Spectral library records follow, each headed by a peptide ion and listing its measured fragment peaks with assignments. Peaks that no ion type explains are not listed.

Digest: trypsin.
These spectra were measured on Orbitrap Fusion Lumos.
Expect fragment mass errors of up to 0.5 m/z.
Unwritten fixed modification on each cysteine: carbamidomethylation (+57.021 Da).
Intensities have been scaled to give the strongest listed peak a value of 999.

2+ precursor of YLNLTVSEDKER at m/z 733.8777
157.13 54 y1-H2O
175.06 340 y1
249.23 999 a2
277.23 581 b2
374.13 57 b3-NH3
391.20 585 b3
415.22 82 y3-NH3
432.18 493 y3
476.33 130 a4
482.13 85 y8 2+
487.39 68 b4-NH3
605.29 102 b5
643.52 226 y11-H2O 2+
676.18 79 y5
763.37 702 y6
862.29 809 y7
863.36 96 y7 isotope
963.38 472 y8
Confidence: confident

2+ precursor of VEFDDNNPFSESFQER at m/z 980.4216
120.17 335 Imm-F
175.07 425 y1
201.10 410 a2
229.08 645 b2
304.22 204 y2
432.32 233 y3
579.24 483 y4
666.33 999 y5
777.31 208 y6-H2O
795.27 169 y6
882.37 748 y7
1126.51 154 y9
Confidence: confident

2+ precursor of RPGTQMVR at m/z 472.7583
129.12 35 a1
157.08 150 y1-H2O
175.15 397 y1
257.20 83 y2-NH3
274.29 33 y2
394.86 258 y7 2+
464.20 999 prec-H2O 2+
540.16 233 b5
634.48 75 y5
643.34 114 a6
654.28 124 b6-NH3
671.49 222 b6
742.42 268 a7
788.46 548 y7
Confidence: confident